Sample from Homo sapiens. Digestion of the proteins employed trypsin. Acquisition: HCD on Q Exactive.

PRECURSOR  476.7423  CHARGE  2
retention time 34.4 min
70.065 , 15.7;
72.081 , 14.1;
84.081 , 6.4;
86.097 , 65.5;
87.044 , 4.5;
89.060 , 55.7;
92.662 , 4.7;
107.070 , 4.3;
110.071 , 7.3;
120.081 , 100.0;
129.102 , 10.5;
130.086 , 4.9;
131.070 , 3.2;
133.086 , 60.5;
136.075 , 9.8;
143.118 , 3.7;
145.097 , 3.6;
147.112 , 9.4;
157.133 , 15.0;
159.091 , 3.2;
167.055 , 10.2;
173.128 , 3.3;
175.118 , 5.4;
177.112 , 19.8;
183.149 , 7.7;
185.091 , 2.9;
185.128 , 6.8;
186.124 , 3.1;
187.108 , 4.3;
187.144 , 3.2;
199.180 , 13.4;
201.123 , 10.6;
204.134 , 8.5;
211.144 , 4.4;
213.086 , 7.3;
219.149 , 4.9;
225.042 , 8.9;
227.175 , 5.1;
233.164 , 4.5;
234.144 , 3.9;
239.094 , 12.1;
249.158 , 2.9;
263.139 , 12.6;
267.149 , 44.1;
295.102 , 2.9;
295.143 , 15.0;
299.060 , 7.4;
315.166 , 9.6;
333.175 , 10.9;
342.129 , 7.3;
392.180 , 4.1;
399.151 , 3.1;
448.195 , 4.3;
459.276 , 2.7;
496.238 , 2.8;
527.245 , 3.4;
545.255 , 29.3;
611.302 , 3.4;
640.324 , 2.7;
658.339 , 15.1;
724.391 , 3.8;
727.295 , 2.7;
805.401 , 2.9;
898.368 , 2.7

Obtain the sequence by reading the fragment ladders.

Precursor m/z = 476.7423, charge = 2+, neutral mass = 951.470 Da.

From the C-terminus, the y series, with water plus one proton (19.018) as its origin:
y1 147.112: +128.094 = K
y2 204.134: +57.022 = G
y3 333.175: +129.041 = E
y5 545.255: +212.080 = a gap that fits D + P (order open)
y6 658.339: +113.084 = L/I
y7 805.401: +147.062 = F
From: last y ion; to: whole peptide (MH+); difference: 147.08 = F

Partial sequence: FFL[212.080]EGK. L = Leu or Ile.

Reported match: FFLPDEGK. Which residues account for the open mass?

The gap of 212.080 is PD, calculated 212.080.
Whole peptide: calculated 951.470 Da, measured 951.470.

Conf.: 99%
Annotation:
70.065 → P immonium
84.081 → K-NH3 immonium
86.097 → L/I immonium
120.081 → F immonium
129.102 → y1-H2O+
130.086 → y1-NH3+
147.112 → y1+
183.149 → LP-CO internal
185.091 → PD-CO internal
186.124 → y2-H2O+
187.108 → y2-NH3+
204.134 → y2+
211.144 → LP internal
213.086 → PD internal
267.149 → a2+
295.143 → b2+
315.166 → y3-H2O+
333.175 → y3+
342.129 → PDE internal
399.151 → PDEG internal
527.245 → y5-H2O+
545.255 → y5+
640.324 → y6-H2O+
658.339 → y6+
805.401 → y7+